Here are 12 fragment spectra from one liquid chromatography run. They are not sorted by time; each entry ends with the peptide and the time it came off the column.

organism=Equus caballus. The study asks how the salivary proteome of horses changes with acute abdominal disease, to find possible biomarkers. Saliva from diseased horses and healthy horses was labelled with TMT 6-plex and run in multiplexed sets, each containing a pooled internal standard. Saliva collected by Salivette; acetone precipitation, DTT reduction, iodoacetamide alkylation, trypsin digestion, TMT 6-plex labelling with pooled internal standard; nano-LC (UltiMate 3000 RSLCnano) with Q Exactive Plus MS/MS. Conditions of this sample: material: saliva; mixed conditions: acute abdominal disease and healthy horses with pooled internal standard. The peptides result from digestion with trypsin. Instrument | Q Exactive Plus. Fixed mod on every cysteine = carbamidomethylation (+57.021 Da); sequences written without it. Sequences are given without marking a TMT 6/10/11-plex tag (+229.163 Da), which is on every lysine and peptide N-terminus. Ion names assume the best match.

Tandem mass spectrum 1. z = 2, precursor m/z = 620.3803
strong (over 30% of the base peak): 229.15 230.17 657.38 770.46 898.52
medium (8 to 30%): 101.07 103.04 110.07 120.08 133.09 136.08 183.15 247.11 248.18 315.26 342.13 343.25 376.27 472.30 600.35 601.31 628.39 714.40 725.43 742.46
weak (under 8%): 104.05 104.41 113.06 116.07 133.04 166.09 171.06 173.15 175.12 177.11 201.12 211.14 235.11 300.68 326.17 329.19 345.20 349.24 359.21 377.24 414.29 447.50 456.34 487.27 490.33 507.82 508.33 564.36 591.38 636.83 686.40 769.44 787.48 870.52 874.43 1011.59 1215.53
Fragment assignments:
  101.07 Q immonium
  211.14 y2-H2O
  229.15 y2
  230.17 tag ion
  315.26 a1
  343.25 b1
  472.30 b2
  600.35 b3
  657.38 b4
  770.46 b5
  870.52 a6
  898.52 b6
Possible peptides:
1) LEQGIQLPL 99%
Recorded at 104.3 min

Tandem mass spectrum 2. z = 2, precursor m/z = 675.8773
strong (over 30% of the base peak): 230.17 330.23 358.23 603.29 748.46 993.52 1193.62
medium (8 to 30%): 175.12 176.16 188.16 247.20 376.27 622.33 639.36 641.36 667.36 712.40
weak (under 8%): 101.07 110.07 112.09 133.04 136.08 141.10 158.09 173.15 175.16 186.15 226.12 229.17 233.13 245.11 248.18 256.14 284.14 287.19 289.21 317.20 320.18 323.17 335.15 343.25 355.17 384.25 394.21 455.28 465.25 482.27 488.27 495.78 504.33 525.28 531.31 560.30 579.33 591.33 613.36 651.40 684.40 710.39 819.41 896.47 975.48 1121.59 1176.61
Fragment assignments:
  101.07 Q immonium
  230.17 tag ion
  289.21 a1
  317.20 b1
  376.27 y1
  488.27 b3
  504.33 y2
  603.29 b4
  651.40 y3
  667.36 prec-NH3++
  748.46 y4
  975.48 b7
Possible peptides:
1) SGNDPFQK 99%
Recorded at 63.9 min

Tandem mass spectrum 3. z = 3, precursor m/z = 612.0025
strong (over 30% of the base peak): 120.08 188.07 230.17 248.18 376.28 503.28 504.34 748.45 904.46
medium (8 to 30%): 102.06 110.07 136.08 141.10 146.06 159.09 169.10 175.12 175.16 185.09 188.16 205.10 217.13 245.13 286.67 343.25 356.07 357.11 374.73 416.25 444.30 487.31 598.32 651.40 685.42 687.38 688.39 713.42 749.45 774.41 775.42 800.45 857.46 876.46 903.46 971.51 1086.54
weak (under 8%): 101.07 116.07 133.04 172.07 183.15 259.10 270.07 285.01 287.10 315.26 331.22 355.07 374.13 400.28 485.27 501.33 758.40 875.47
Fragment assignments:
  101.07 Q immonium
  120.08 F immonium
  159.09 W immonium
  230.17 tag ion
  259.10 int. SGN
  287.10 int. GND
  374.13 int. SGND
  374.73 y4++
  376.28 y1
  416.25 b1
  485.27 b2-H2O
  487.31 y2-NH3
  503.28 b2
  504.34 y2
  651.40 y3
  685.42 a4
  713.42 b4
  748.45 y4
  800.45 b5
  857.46 b6
  971.51 b7
  1086.54 b8
Possible peptides:
1) WSPLSGNDPFQK 99%
Recorded at 92.2 min

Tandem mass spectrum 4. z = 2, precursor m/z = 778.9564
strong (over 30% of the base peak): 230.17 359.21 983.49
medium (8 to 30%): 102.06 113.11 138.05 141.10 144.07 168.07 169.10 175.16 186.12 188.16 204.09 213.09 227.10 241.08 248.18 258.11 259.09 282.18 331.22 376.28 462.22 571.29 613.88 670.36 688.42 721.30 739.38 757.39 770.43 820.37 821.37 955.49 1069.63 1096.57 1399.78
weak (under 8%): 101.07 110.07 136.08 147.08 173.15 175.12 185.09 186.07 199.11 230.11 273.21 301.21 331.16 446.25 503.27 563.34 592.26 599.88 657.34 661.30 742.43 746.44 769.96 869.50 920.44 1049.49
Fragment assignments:
  101.07 Q immonium
  102.06 E immonium
  147.08 y1
  230.17 tag ion
  331.16 y3
  331.22 a1
  359.21 b1
  446.25 b2
  503.27 b3
  613.88 b8++
  657.34 b5
  688.42 y4
  742.43 a6
  769.96 prec-H2O++
  770.43 b6
  869.50 b7
Possible peptides:
1) ESGPGLVKPSQ 99%
Recorded at 61.4 min

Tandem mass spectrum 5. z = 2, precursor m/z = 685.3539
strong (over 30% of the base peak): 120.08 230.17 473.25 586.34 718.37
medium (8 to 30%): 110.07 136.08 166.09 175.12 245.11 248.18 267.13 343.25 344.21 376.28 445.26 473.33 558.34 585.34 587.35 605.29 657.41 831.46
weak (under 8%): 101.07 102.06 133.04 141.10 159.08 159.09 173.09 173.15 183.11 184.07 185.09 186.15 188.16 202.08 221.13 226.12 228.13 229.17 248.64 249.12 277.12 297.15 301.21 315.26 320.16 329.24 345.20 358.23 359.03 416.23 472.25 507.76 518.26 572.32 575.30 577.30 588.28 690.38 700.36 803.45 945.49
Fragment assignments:
  101.07 Q immonium
  120.08 F immonium
  133.04 C(cam) immonium
  166.09 y1
  230.17 tag ion
  249.12 y2-H2O
  267.13 y2
  320.16 y3-H2O
  358.23 b1
  518.26 b2
  577.30 a3
  605.29 b3
  690.38 a4
  700.36 b4-H2O
  718.37 b4
  831.46 b5
  945.49 b6
Possible peptides:
1) QCSIINSATF 99%
Recorded at 86.6 min

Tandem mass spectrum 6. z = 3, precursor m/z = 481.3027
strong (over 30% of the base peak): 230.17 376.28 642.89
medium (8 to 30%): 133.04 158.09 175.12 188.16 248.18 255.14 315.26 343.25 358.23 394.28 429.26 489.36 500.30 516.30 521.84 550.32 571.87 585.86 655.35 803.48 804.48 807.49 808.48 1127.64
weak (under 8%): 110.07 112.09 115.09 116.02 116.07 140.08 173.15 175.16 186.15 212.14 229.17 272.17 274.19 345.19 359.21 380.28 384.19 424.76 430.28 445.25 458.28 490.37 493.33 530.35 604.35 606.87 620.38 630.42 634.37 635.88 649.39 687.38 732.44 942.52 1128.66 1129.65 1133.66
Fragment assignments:
  112.09 R-NH3 immonium
  158.09 y1-NH3
  175.12 y1
  230.17 tag ion
  255.14 y2-NH3
  272.17 y2
  315.26 a1
  343.25 b1
  384.19 int. PTGQ
  394.28 b3++
  493.33 b5++
  521.84 b6++
  550.32 y8++
  585.86 b7++
  655.35 y6
Possible peptides:
1) ISKPTGQPR 99%
Recorded at 52.4 min

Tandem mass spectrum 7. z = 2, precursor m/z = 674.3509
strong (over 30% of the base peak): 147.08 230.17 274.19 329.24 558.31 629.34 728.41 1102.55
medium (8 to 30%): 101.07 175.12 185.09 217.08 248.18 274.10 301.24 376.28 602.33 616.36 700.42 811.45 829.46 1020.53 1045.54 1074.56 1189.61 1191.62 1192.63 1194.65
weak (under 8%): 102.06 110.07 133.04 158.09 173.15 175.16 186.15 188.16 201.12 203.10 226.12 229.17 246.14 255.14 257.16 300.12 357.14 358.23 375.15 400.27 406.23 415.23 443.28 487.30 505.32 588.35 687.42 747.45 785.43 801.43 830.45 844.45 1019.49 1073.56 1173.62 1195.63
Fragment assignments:
  101.07 Q immonium
  147.08 y1
  185.09 int. TT-H2O
  201.12 int. VT
  203.10 int. TT
  217.08 int. TD
  230.17 tag ion
  246.14 y2
  274.10 int. TDG
  301.24 a1
  329.24 b1
  375.15 int. TTDG
  443.28 b2
  558.31 b3
  629.34 b4
  700.42 a5
  728.41 b5
  811.45 b6-H2O
  829.46 b6
  1045.54 b8
  1074.56 a9
  1102.55 b9
Possible peptides:
1) VNDAVTTDGVQ 99%
Recorded at 65.2 min

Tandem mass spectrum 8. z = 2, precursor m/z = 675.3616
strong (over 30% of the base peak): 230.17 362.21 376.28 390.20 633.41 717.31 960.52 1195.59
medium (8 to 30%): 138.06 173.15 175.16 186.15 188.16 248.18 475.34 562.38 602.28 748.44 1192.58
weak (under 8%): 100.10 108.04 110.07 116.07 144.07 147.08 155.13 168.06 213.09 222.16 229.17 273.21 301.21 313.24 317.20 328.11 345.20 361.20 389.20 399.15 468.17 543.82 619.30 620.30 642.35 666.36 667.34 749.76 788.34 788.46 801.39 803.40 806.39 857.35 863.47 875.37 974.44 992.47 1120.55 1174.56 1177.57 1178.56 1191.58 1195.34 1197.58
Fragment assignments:
  213.09 int. PD
  230.17 tag ion
  328.11 int. PDD
  362.21 a1
  376.28 y1
  390.20 b1
  399.15 int. PDDA
  475.34 y2
  562.38 y3
  602.28 b3
  633.41 y4
  666.36 prec-H2O++
  717.31 b4
  748.44 y5
  788.34 b5
  863.47 y6
  875.37 b6
  960.52 y7
  974.44 b7
Possible peptides:
1) CPDDASVK 99%
Recorded at 52.3 min

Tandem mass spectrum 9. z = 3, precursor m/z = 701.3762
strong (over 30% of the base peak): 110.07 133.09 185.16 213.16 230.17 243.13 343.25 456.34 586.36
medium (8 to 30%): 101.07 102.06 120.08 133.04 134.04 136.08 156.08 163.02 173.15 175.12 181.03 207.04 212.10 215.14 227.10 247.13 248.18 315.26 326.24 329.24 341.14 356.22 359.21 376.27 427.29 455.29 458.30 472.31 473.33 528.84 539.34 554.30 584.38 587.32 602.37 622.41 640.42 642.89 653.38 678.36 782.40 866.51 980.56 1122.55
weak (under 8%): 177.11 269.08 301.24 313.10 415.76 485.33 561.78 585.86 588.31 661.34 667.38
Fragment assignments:
  102.06 E immonium
  110.07 H immonium
  156.08 y1
  230.17 tag ion
  315.26 a1
  341.14 int. PEN
  343.25 b1
  356.22 int. ILE
  456.34 b2
  554.30 y4
  561.78 y9++
  622.41 b4-H2O
  640.42 b4
  667.38 y5
  782.40 y6
  866.51 b6
  980.56 b7
  1122.55 y9
Possible peptides:
1) IIPSPENPNEDILERH 99%
Recorded at 80.2 min

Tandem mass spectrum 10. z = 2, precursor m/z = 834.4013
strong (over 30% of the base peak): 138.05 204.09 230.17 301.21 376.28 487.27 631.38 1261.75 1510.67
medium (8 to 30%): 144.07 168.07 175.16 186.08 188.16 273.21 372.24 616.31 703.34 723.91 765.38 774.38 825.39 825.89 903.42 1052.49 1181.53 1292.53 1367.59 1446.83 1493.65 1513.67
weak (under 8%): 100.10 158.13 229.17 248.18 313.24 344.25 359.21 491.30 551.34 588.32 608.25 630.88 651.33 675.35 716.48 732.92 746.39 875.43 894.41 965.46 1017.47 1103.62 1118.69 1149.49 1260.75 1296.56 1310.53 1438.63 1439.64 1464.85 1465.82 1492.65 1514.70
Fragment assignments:
  230.17 tag ion
  273.21 a1
  301.21 b1
  344.25 a2
  372.24 b2
  376.28 y1
  487.27 b3
  491.30 y2
  588.32 a4
  616.31 b4
  651.33 y3
  675.35 a5
  703.34 b5
  746.39 a6
  765.38 y4
  774.38 b6
  825.39 prec-H2O++
  825.89 prec-NH3++
  875.43 a7
  894.41 y5
  903.42 b7
  965.46 y6
  1017.47 b8
  1052.49 y7
  1181.53 y8
  1292.53 b10
  1296.56 y9
  1367.59 y10
Possible peptides:
1) AADESAENCDK 99%
Recorded at 45.8 min

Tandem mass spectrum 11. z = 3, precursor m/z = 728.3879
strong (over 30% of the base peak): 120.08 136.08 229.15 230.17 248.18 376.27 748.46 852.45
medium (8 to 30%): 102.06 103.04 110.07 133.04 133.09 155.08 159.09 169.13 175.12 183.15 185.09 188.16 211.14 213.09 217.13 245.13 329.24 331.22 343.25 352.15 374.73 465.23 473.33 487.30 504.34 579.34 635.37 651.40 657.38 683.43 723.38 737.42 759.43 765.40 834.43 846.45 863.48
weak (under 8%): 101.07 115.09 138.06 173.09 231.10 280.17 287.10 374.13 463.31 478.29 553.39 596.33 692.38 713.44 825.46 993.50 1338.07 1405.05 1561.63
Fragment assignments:
  101.07 Q immonium
  120.08 F immonium
  159.09 W immonium
  230.17 tag ion
  287.10 int. GND
  331.22 b1
  374.13 int. SGND
  374.73 y4++
  376.27 y1
  478.29 b2
  487.30 y2-NH3
  504.34 y2
  579.34 b3
  651.40 y3
  737.42 a4
  748.46 y4
  765.40 b4
  834.43 b5-H2O
  846.45 y5-NH3
  852.45 b5
  863.48 y5
Possible peptides:
1) TFTWSPLSGNDPFQK 99%
Recorded at 101.4 min

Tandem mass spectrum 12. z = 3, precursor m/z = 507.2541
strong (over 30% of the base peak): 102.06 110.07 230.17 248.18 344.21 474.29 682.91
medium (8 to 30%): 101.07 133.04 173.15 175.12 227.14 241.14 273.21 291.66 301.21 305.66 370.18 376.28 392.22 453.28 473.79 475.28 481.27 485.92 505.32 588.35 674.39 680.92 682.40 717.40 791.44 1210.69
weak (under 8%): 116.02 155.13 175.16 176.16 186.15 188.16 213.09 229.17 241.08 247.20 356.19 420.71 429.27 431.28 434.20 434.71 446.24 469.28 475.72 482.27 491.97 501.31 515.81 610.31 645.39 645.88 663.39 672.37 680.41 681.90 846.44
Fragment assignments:
  102.06 E immonium
  110.07 H immonium
  230.17 tag ion
  241.14 b2++
  305.66 b3++
  344.21 b1
  370.18 b4++
  434.71 b5++
  453.28 a2
  481.27 b2
  485.92 prec-CH4SO+++
  505.32 y2
  588.35 y3-CH4SO
  610.31 b3
  717.40 y4-CH4SO
  846.44 y5-CH4SO
Possible peptides:
1) NHEEEM(+15.99)KE 98%
Recorded at 39.9 min